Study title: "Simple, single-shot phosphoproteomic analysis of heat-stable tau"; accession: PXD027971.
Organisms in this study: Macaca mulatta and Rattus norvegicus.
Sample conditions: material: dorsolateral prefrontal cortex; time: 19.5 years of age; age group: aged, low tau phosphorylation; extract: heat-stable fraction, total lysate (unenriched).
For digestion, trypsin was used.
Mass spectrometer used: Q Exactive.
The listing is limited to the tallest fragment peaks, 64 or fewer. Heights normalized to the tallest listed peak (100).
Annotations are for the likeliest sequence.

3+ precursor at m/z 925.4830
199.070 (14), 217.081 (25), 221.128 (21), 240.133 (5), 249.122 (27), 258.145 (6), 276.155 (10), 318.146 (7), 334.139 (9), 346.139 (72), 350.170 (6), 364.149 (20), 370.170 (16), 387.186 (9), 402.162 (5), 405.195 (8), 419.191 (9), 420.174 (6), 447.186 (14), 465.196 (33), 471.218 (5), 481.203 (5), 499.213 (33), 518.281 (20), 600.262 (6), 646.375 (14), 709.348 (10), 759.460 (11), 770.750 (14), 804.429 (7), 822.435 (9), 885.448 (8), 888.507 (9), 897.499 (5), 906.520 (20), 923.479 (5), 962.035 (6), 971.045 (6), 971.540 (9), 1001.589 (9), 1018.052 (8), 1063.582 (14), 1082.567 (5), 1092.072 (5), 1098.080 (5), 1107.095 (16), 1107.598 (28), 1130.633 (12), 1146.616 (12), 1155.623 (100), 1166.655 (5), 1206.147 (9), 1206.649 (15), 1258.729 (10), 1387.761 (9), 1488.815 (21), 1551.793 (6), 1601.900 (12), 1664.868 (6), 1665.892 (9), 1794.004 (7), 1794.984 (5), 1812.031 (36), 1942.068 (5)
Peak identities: 276.155 y2 +EK | 405.195 y3 +E | 518.281 y4 +L | 646.375 y5 +K | 759.460 y6 +L | 888.507 y7 +E | 1001.589 y8 +L | 1130.633 y9 +E | 1258.729 y10 +K | 1387.761 y11 +E | 1488.815 y12 +T | 1601.900 y13 +L | 1812.031 y15 +PI | 906.520 y15(2+) | 971.045 y16(2+) +E | 1063.582 y18(2+) +GQ | 1107.095 y19(2+) +S | 1155.623 y20(2+) +P | 1206.147 y21(2+) +T | 804.429 y21(3+) | 217.081 b2 +DT | 364.149 b3 +F | 465.196 b4 +T | 258.145 y2-18 | 387.186 y3-18 | 962.035 y16-18(2+) | 1146.616 y20-18(2+) | 199.070 b2-18 | 346.139 b3-18 | 447.186 b4-18 | 221.128 int. TF-28 | 249.122 int. TF | 350.170 int. TFT | 370.170 int. PSGQ | 402.162 int. SGQE | 499.213 int. PSGQE | 971.540 y16(2+) iso1 | 1107.598 y19(2+) iso1 | 1206.649 y21(2+) iso1
Candidate sequences:
1. DTFTPSGQEPILTEKELELKLEEK (confidence 0.99)
Modifications: none | Theoretical neutral mass: 2773.4273 Da | Explained intensity: 81% | Bond coverage: 19 of 23